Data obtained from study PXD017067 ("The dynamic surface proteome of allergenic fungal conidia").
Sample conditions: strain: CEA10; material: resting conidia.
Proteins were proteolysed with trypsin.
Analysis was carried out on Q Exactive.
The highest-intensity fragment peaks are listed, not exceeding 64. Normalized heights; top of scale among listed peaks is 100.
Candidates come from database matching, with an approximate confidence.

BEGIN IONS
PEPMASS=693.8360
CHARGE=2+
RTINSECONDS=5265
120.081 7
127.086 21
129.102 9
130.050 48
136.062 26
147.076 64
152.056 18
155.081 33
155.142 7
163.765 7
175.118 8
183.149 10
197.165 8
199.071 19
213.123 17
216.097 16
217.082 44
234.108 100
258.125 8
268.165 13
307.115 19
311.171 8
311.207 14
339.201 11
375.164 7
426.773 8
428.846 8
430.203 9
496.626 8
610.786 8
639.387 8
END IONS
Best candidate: GPIAWQQGDTVSQ [85%] or anything else [15%]
Precursor mass error: -0.1 ppm
Matched intensity: 63%
Bonds covered: 5 of 12
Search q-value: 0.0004
From protein: Probable glucan 1,3-beta-glucosidase A (exgA, Q4WK60)
Position in protein: 172-184
Precursor neutral mass: 1385.657 Da
Specificity: one end was not made by the enzyme
Fragment ions:
234.108,y2
147.076,y1
130.050,y1-NH3
217.082,y2-NH3
155.081,b2
127.086,a2
216.097,y2-H2O
311.207,a4
268.165,b3
339.201,b4
258.125,int AW